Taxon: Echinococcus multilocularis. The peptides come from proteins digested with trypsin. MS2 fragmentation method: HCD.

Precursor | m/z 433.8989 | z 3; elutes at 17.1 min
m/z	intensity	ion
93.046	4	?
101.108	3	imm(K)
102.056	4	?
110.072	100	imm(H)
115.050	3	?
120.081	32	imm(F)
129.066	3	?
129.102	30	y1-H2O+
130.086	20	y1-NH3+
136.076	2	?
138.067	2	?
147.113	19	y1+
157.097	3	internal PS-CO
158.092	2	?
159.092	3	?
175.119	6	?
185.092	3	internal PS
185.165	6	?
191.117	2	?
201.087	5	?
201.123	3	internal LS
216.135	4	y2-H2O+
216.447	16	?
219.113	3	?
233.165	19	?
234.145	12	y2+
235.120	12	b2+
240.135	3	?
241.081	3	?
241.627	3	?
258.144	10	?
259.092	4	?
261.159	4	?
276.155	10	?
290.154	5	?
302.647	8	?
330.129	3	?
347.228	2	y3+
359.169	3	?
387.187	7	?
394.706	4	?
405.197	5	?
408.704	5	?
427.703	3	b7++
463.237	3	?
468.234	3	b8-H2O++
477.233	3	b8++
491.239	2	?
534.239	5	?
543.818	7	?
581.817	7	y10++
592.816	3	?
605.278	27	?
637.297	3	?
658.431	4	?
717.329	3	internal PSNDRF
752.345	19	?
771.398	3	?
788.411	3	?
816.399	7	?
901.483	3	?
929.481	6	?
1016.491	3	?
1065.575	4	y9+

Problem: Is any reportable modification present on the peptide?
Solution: No modification to report.

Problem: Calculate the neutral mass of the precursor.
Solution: 1298.675 Da, where the mass equals 3 times (m/z − 1.00728).

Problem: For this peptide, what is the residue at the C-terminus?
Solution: The residue is lysine (K).

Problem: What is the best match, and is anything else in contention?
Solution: HPSNDRFVLSK (prob. 0.99)

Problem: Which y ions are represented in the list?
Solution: y1, y2, y3, y9 and y10.

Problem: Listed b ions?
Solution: b2, b7 and b8.

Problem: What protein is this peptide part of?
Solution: transketolase (tkt, Q8I7C2), residues 58 to 68 (other genes whose proteins hold it: 1).

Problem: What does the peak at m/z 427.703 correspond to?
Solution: The peak at m/z 427.703 is b7++: the first 7 residues (HPSNDRF), charge 2+.